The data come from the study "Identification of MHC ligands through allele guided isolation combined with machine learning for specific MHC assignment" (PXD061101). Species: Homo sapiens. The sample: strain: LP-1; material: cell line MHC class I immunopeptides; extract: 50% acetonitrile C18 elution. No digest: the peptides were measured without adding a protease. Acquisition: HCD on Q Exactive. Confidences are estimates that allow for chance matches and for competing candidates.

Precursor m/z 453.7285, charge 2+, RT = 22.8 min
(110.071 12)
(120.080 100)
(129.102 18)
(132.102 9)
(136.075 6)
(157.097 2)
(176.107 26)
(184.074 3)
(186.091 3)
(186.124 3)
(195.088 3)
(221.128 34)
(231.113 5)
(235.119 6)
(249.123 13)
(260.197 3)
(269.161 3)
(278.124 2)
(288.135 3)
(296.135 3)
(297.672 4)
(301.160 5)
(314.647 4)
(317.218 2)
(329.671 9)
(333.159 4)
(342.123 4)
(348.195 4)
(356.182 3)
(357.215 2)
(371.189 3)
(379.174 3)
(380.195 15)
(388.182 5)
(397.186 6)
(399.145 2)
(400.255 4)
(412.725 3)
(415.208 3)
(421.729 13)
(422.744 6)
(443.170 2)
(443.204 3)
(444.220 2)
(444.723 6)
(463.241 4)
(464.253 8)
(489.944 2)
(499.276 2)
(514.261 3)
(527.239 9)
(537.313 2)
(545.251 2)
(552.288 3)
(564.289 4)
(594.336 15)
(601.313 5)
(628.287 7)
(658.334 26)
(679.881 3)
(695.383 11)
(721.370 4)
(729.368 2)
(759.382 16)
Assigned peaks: 132.102 y1+ +L, 260.197 y2+ +K, 317.218 y3+ +G, 464.253 y4+ +M[Oxidation], 601.313 y5+ +H, 301.160 y5++, 658.334 y6+ +G, 329.671 y6++, 759.382 y7+ +T, 380.195 y7++, 249.123 b2+ +FT, 443.204 b4+ +GH, 388.182 b7++ +M[Oxidation]GK, 400.255 y4-CH4SO+, 537.313 y5-CH4SO+, 269.161 y5-CH4SO++, 594.336 y6-CH4SO+, 297.672 y6-CH4SO++, 695.383 y7-CH4SO+, 348.195 y7-CH4SO++, 371.189 y7-H2O++, 231.113 b2-H2O+, 288.135 b3-H2O+, 379.174 b7-H2O++, 221.128 a2+, 415.208 a4+, 421.729 parent-CH4SO++, 444.723 parent-H2O++, 186.124 internal GK, 195.088 internal GH, 278.124 internal TGH-H2O, 296.135 internal TGH, 333.159 internal M[Oxidation]GK, 342.123 internal GHM[Oxidation], 399.145 internal GHM[Oxidation]G, 443.170 internal TGHM[Oxidation], 110.071 H immonium, 120.080 F immonium
Suggested sequence: FTGHM[Oxidation]GKL [0.99]
Modifications: oxidation on M5
Chemical formula: C40H63N11O11S
Monoisotopic mass: 905.4429 Da
Intensity explained: 73%
Bond coverage: 7 of 7
Protein match: ATP synthase F(1) complex subunit beta, mitochondrial (ATP5F1B, P06576)
Location: 474-481
Residues whose order the peaks leave open: none